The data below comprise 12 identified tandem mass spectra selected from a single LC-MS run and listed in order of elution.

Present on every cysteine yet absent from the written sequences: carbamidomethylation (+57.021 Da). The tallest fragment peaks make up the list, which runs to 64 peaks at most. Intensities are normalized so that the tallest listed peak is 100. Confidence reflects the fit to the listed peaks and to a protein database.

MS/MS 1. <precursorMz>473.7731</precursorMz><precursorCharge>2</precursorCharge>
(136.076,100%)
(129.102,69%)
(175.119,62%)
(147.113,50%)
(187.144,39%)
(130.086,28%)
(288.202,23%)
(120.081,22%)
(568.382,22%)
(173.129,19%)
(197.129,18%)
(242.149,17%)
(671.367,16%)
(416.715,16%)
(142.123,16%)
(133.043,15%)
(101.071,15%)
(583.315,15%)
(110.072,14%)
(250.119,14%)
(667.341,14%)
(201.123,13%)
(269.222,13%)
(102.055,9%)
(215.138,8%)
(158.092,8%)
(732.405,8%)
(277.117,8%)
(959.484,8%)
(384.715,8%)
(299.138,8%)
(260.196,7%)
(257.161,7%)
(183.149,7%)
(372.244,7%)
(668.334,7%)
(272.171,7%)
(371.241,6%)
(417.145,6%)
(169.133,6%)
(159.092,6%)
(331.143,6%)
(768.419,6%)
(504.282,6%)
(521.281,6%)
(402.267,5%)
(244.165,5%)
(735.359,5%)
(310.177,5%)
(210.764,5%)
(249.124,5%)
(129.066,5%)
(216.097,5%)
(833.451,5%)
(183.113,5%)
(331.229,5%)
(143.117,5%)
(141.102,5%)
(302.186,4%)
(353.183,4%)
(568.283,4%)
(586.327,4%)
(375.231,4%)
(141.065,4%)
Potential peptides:
1) ITCAVAAIK	99%
Modifications: only the fixed ones | Elemental formula: C41H75N11O12S
Matched peaks: y1-H2O 129.102, y1-NH3 130.086, immonium C(cam) 133.043, y1 147.113, a2 187.144, b2-H2O 197.129, b2 215.138, y2 260.196, y3 331.229, y4 402.267, y7 732.405, y8 833.451

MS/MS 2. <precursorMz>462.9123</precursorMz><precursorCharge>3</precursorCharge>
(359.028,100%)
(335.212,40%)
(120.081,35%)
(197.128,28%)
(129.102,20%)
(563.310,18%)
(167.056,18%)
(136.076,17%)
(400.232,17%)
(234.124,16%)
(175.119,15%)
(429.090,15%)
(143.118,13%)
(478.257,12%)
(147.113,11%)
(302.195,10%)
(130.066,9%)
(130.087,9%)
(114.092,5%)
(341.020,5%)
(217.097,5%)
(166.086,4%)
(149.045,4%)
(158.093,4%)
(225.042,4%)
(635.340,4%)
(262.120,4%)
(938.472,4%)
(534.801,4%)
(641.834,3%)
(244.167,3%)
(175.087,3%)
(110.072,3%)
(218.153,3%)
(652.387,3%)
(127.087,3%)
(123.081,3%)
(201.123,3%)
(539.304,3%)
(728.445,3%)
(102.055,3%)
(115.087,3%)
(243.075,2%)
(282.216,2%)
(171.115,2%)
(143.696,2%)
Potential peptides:
1) NFGIGNDIRPAGR	99%
Modifications: none | Elemental formula: C59H95N21O18
Matched peaks: immonium F 120.081, y1-NH3 158.093, y1 175.119, a2 234.124, b2 262.120, y6(2+) 335.212, y4 400.232, y9(2+) 478.257, y10(2+) 534.801, y5-NH3 539.304, y11(2+) 563.310, y6-NH3 652.387, y9-NH3 938.472

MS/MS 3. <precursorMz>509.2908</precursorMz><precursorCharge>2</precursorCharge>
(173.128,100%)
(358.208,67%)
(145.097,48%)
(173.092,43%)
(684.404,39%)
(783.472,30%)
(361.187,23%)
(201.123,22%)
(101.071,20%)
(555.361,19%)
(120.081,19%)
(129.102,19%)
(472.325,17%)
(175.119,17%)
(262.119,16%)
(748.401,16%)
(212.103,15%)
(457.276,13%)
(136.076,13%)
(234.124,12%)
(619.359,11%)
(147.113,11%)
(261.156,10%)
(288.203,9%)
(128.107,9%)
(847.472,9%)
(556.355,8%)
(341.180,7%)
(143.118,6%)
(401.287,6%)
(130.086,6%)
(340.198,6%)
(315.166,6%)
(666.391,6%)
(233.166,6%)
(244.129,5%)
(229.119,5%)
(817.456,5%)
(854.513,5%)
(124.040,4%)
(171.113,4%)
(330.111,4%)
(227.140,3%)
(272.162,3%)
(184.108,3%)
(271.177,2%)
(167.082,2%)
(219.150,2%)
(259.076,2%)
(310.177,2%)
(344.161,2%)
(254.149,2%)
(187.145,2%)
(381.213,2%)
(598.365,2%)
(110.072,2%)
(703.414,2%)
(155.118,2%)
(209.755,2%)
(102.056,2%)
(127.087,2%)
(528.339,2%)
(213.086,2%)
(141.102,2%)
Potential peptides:
1) TVNFVVPNK	99%
Modifications: none | Elemental formula: C47H76N12O13
Matched peaks: immonium F 120.081, y1-H2O 129.102, y1-NH3 130.086, y1 147.113, a2 173.128, b2 201.123, y2-NH3 244.129, y2 261.156, b3 315.166, y3-H2O 340.198, y3-NH3 341.180, y3 358.208, VNF internal 361.187, y4 457.276, y6 703.414, y7 817.456

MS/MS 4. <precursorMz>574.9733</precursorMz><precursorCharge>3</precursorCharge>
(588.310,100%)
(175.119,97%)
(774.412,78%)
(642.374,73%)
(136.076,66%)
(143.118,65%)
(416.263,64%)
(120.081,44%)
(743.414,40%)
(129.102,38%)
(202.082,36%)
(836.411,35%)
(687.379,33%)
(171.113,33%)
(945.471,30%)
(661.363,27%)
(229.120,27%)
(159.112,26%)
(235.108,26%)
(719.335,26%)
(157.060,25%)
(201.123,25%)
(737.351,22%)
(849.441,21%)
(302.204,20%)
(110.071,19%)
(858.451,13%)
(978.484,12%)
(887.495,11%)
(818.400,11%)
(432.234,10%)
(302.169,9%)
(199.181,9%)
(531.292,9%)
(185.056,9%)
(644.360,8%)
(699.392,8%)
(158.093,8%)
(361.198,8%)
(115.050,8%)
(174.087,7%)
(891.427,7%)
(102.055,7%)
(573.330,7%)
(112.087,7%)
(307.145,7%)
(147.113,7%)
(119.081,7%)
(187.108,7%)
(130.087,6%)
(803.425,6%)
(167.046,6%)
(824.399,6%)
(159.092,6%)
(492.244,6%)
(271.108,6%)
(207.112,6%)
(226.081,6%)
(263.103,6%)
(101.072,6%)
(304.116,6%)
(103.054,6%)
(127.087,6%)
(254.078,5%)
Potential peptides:
1) KYAETGSVISVGDGIAR	99%
Modifications: none | Elemental formula: C74H123N21O26
Matched peaks: immonium E 102.055, immonium R-NH3 112.087, immonium Y 136.076, GI-CO internal 143.118, y1-NH3 158.093, SV-CO internal 159.112, GI internal 171.113, y1 175.119, SV internal 187.108, IS internal 201.123, YA-CO internal 207.112, YA internal 235.108, y4 416.263, b4 492.244, y5 531.292, y6 588.310, y7 687.379, b7-H2O 719.335, b7 737.351, y8 774.412, b8-H2O 818.400, b8 836.411, y9 887.495

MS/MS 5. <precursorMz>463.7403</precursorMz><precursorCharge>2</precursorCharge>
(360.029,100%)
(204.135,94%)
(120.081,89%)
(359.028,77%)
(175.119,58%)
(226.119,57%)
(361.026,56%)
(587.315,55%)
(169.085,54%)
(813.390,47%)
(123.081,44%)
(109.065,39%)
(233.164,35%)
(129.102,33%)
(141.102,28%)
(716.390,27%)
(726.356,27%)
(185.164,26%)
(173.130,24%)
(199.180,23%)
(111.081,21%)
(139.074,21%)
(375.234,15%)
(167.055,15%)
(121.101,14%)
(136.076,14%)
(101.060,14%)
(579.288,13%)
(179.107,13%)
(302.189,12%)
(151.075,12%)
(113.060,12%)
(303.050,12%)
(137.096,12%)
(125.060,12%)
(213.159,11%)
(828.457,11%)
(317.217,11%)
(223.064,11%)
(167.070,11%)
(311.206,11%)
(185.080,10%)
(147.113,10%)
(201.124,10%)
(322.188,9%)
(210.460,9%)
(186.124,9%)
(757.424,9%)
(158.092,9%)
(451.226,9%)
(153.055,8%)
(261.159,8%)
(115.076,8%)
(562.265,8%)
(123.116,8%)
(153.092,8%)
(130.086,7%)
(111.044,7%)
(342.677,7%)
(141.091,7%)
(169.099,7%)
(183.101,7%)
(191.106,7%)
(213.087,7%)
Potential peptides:
1) LSFQEFR	99%
Modifications: none | Elemental formula: C43H63N11O12
Matched peaks: immonium F 120.081, y1-NH3 158.092, a2 173.130, y1 175.119, b2 201.124, y2 322.188, y3 451.226, y4-NH3 562.265, y4 579.288, y5 726.356, y6 813.390

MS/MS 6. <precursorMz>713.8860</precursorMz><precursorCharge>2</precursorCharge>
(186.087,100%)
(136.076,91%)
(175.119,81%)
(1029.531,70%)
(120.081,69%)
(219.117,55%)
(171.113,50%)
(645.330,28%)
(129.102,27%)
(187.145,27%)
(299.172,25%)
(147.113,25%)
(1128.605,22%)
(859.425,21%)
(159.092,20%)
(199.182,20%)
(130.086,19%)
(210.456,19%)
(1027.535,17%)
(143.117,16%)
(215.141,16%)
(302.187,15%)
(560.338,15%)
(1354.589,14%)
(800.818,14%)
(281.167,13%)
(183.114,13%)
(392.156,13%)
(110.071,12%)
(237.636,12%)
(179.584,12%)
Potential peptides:
1) ANLVGIVDSASQPR	99%
Modifications: none | Elemental formula: C60H103N19O21
Matched peaks: y1 175.119, b2 186.087, b3 299.172, y6 645.330, y8 859.425, b11 1027.535, y10 1029.531, y11 1128.605

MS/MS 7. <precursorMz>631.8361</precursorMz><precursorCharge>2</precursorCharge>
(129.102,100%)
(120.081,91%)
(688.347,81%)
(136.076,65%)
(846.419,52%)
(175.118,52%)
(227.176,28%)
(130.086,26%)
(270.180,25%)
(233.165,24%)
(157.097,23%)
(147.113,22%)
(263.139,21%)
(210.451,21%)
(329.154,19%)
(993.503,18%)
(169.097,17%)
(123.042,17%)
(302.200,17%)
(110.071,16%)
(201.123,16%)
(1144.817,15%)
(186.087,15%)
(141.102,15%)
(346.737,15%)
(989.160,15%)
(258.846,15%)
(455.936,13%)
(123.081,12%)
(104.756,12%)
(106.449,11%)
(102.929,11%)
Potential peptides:
1) GVLFSAPEDSLK	90%
Modifications: none | Elemental formula: C57H91N13O19
Matched peaks: immonium F 120.081, a2 129.102, y1-NH3 130.086, AP-CO internal 141.102, y1 147.113, b2 157.097, AP internal 169.097, SL internal 201.123, b3 270.180, y6 688.347, y8 846.419, y9 993.503

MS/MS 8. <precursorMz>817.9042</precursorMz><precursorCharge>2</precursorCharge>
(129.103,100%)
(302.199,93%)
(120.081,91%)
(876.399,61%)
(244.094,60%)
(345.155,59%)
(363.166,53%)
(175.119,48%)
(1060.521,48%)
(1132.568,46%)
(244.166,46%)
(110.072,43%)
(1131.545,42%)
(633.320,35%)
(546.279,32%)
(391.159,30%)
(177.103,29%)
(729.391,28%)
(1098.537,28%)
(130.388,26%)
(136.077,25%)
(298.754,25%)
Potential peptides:
1) ADGFIAALDQSGGSTPK	99%
Modifications: none | Elemental formula: C70H111N19O26
Matched peaks: immonium F 120.081, y1-H2O 129.103, b3 244.094, y2 244.166, a4 363.166, b4 391.159, y6 546.279, y7 633.320, y9 876.399, y11 1060.521, y12 1131.545

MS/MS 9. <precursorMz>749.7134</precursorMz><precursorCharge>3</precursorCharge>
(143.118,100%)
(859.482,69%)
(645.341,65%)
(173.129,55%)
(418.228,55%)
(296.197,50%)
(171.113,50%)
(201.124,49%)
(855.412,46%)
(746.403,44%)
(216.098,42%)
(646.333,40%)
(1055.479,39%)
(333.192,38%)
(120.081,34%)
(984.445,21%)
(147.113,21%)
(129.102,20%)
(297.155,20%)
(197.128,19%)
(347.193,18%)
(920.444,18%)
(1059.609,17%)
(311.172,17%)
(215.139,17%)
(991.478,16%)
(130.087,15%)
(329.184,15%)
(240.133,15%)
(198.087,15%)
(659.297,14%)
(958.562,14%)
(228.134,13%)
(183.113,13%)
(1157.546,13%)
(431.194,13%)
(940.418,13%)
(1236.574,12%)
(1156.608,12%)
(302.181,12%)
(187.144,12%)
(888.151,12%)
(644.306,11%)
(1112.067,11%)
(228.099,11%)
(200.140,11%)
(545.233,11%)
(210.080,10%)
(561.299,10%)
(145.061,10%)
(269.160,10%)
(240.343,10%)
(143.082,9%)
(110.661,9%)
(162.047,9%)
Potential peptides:
1) AVGSSQNPSM[Oxidation]VNTVLNTIAAEK	90%
Modifications: oxidation on M10 | Elemental formula: C93H159N27O35S
Matched peaks: y1-H2O 129.102, y1-NH3 130.087, a2 143.118, y1 147.113, b2 171.113, a3 200.140, b3 228.134, b4-H2O 297.155, y3-H2O 329.184, y3 347.193, y4 418.228, PSM[Oxidation]V internal 431.194, b7 644.306, y7 746.403, y8 859.482, y9 958.562, y10 1059.609, y11-NH3 1156.608

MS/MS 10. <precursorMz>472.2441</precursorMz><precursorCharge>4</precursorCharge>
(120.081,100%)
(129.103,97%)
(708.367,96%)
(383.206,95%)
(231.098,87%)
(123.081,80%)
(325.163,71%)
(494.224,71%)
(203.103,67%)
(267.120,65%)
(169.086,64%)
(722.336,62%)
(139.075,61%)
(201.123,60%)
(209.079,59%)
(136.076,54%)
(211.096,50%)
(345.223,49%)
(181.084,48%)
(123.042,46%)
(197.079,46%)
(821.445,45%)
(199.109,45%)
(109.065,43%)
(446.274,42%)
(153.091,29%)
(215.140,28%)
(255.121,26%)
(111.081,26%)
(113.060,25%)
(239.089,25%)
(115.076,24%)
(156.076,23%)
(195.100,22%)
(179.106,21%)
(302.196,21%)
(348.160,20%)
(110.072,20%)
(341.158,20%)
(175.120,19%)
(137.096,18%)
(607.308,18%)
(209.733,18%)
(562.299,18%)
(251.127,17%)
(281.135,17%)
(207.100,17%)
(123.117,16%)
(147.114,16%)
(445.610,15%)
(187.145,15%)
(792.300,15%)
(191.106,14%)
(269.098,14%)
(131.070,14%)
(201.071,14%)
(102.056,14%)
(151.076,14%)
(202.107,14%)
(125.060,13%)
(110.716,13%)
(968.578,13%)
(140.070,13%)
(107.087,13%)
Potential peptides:
1) KSYDLDITEIFDGNKK	90%
Modifications: none | Elemental formula: C84H132N20O29
Matched peaks: immonium E 102.056, immonium F 120.081, y1-H2O 129.103, immonium Y 136.076, y1 147.114, b2-NH3 199.109, y4 446.274, b4 494.224, b5 607.308, y6 708.367, b6 722.336, y7 821.445

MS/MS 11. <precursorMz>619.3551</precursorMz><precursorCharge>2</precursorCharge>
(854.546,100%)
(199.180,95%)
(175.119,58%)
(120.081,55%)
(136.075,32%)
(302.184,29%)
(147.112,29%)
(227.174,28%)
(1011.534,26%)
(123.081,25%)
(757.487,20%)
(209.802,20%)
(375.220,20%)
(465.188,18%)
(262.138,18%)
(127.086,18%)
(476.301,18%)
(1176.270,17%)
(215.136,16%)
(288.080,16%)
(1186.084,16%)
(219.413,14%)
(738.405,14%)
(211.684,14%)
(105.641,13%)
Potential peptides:
1) ILSSVYSLIDK	99%
Modifications: none | Elemental formula: C57H96N12O18
Matched peaks: immonium Y 136.075, y1 147.112, a2 199.180, b2 227.174, y2 262.138, y3 375.220, y6 738.405, y9 1011.534

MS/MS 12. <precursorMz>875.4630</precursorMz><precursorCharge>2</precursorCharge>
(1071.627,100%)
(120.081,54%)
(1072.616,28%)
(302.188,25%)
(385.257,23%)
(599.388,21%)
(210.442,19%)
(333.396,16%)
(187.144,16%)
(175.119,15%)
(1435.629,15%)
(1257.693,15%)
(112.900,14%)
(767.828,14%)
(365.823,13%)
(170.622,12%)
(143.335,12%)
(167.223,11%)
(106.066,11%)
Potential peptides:
1) GTFTSGQPFLDTIPLR	90%
Modifications: none | Elemental formula: C80H124N20O24
Matched peaks: immonium F 120.081, y1 175.119, y3 385.257, y5 599.388, y9 1071.627

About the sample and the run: The sample comes from Phaeodactylum tricornutum. The study provides a reference proteome of the model diatom Phaeodactylum tricornutum under nitrogen shortage. Cells were grown for 7 days in triplicate flasks in nitrogen-rich (10N10P) or nitrate-free (00N10P) artificial seawater medium, and proteomes were compared by label-free quantitative proteomics. Sample details: strain: Pt1 CCMP2561; material: cells; time: 7 days. Proteins were subjected to digestion with trypsin. Mass spectrometer Q Exactive HF, fragmentation HCD.